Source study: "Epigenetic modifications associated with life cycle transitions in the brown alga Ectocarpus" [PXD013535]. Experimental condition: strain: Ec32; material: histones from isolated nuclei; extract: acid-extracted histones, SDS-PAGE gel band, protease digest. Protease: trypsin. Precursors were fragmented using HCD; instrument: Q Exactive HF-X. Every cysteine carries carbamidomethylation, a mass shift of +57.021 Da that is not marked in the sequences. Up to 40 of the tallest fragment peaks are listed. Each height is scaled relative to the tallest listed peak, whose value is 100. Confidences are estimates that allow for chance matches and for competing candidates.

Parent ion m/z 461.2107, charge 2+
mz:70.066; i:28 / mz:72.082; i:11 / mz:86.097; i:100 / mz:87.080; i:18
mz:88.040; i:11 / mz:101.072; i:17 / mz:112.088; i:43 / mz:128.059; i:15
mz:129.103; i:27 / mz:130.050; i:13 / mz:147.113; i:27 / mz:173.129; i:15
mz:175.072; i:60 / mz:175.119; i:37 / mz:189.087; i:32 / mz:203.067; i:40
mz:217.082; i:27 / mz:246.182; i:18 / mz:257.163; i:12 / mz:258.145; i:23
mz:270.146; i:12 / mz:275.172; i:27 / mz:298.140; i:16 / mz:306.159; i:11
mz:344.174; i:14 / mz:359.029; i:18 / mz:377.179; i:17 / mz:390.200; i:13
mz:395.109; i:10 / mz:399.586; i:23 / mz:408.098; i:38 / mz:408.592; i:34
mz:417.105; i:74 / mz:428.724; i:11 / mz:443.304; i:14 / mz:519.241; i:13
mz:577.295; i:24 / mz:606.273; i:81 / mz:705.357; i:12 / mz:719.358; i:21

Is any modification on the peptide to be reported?
No reportable modification.

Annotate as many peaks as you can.
86.097 Imm-L/I, 88.040 a(1), 101.072 Imm-Q, 129.103 y(1)-H2O, 147.113 y(1), 175.072 a(2), 189.087 int SE-CO, 203.067 b(2), 217.082 int SE, 257.163 y(2)-H2O, 258.145 y(2)-NH3, 275.172 y(2), 298.140 b(3)-H2O, 390.200 y(3), 519.241 y(4), 606.273 y(5), 719.358 y(6)

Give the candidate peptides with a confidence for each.
DSLSEDQK [0.99]

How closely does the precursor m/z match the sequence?
Error -2.0 ppm vs. calculated m/z 461.2116.

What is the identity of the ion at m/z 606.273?
That peak, m/z 606.273, is y(5): the last 5 residues (SEDQK), charge 1+.